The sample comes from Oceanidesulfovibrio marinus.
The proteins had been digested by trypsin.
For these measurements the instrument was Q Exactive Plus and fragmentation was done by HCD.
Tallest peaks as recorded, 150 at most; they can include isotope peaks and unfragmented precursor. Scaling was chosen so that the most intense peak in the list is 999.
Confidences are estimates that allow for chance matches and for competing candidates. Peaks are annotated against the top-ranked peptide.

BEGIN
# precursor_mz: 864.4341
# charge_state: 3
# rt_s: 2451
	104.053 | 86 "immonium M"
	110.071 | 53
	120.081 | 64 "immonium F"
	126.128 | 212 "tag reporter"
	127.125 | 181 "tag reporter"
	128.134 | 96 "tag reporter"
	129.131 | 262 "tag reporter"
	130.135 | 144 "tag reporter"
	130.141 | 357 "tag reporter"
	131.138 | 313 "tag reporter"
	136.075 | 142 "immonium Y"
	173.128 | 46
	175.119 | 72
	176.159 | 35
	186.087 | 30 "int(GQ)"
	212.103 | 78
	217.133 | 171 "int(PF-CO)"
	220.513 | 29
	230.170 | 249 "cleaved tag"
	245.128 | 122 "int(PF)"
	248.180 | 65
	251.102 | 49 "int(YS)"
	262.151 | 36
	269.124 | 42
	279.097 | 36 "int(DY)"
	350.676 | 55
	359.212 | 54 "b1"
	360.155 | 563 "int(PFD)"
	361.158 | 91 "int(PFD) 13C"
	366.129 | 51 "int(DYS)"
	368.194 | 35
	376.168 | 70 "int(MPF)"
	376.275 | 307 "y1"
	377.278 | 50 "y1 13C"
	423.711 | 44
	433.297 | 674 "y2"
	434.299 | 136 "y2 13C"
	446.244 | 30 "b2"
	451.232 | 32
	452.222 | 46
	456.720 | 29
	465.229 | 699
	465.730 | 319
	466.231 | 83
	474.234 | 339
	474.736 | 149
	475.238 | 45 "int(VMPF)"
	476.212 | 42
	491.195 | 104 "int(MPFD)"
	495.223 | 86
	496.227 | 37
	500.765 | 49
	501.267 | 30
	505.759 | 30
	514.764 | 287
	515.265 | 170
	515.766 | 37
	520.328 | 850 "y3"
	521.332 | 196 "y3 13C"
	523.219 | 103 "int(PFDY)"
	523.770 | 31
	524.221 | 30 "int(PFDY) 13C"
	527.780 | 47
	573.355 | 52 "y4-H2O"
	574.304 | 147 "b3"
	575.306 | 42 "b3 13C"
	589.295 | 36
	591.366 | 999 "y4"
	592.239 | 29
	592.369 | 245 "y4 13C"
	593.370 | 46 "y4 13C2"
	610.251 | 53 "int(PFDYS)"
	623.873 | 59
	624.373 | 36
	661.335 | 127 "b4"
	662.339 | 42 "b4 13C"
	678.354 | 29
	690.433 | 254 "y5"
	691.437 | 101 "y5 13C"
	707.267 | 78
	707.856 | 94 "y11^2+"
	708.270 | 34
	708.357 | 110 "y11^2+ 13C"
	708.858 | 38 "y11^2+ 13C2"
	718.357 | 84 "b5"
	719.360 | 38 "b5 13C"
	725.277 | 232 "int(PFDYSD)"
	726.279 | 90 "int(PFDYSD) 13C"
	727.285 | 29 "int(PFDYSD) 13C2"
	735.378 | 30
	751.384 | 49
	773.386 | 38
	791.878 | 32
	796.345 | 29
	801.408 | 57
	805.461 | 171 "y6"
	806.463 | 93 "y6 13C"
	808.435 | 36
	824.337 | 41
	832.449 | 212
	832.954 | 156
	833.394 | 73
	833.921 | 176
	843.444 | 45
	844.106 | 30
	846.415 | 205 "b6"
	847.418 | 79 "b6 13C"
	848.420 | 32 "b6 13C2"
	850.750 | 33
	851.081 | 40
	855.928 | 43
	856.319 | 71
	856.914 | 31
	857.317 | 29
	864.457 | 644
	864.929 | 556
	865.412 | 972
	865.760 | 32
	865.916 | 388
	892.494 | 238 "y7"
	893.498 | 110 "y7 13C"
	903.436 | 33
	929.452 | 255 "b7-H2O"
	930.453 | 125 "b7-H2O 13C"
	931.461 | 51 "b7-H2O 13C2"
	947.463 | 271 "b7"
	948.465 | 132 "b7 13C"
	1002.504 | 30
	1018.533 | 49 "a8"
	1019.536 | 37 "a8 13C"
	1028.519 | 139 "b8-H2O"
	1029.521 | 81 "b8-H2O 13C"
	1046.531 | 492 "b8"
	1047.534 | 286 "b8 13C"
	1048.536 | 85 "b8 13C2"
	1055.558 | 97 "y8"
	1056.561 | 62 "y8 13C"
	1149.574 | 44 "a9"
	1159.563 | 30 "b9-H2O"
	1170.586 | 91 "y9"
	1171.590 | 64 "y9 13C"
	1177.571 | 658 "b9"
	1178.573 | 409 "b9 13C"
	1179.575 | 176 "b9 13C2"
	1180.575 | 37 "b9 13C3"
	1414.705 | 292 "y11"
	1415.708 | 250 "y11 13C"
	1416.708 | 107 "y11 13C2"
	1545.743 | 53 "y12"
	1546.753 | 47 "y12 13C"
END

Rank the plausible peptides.
(tmt)-ESQSGQTVMPFDYSDVASGK(tmt), probability 0.90